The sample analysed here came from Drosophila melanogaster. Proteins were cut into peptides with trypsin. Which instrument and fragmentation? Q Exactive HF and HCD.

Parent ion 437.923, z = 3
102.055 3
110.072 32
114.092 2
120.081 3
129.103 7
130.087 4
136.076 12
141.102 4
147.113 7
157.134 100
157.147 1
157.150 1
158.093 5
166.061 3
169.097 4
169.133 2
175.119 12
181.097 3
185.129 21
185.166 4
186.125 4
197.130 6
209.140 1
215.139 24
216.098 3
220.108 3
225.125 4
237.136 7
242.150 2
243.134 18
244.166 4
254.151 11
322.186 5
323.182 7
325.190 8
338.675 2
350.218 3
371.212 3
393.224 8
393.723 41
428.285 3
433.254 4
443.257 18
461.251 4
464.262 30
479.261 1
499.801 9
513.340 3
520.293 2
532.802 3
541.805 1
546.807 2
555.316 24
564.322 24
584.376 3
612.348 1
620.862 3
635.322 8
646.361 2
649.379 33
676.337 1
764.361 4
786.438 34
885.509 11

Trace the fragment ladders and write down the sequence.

Precursor neutral mass is 1310.747 Da (m/z 437.923, charge state 3+).

y ions: C-terminus first, starting mass water plus a proton (19.018):
y1 175.119: +156.101 = R
y2 322.186: +147.067 = F
y3 393.224: +71.038 = A
y4 464.262: +71.038 = A
y5 649.379: +185.117 = K(+57.02)
y6 786.438: +137.059 = H
y7 885.509: +99.071 = V
Subtract the last y ion from the whole peptide (MH+): 426.25 = a gap that this step does not resolve

Combined: (426.25 Da)VHK[Carbamidomethyl]AAFR. These steps give only the mass of each gap.

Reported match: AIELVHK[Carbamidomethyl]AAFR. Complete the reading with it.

AIEL accounts for the 426.25 gap (calc. 426.248).
Its calculated mass is 1310.746 Da, and the precursor gives 1310.747.

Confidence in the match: 90%
Ions assigned: [(175.119, "y1+ +R"), (322.186, "y2+ +F"), (393.224, "y3+ +A"), (464.262, "y4+ +A"), (649.379, "y5+ +K[Carbamidomethyl]"), (325.190, "y5++"), (786.438, "y6+ +H"), (393.723, "y6++"), (885.509, "y7+ +V"), (443.257, "y7++"), (499.801, "y8++ +L"), (564.322, "y9++ +E"), (620.862, "y10++ +I"), (185.129, "b2+ +AI"), (158.093, "y1-NH3+"), (555.316, "y9-H2O++"), (612.348, "y10-NH3++"), (157.134, "a2+"), (209.140, "int VH-CO"), (215.139, "int IE-CO"), (225.125, "int IE-H2O"), (237.136, "int VH"), (243.134, "int IE"), (323.182, "int HK[Carbamidomethyl]"), (350.218, "int LVH"), (479.261, "int ELVH"), (102.055, "Imm-E"), (110.072, "Imm-H"), (120.081, "Imm-F")]